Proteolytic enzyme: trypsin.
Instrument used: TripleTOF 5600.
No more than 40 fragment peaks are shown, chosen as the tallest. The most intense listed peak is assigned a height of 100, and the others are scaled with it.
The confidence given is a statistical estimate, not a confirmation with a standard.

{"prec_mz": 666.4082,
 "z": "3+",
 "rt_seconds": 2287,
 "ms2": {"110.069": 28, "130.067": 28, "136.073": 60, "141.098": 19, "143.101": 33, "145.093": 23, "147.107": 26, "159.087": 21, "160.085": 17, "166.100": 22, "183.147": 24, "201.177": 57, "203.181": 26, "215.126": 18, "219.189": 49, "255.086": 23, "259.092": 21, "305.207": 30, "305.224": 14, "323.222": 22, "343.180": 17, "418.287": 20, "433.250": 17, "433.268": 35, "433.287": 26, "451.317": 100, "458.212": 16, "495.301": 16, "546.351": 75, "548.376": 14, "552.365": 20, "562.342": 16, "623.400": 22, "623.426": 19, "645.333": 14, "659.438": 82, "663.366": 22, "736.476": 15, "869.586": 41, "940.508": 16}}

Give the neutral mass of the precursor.
The m/z less the proton mass (1.00728), all multiplied by 3, is 1996.203 Da.

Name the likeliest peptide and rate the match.
(+304.21)-QLLPLYTQIATK(+304.21) (almost certain, 99%)

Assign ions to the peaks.
immonium Y = 136.073; b1 = 433.268; y1 = 451.317; b2 = 546.351; y2 = 552.365; y3 = 623.400; b3 = 659.438; y4 = 736.476; b5 = 869.586

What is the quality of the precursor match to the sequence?
The theoretical m/z is 666.4134, which gives an error of -7.7 ppm.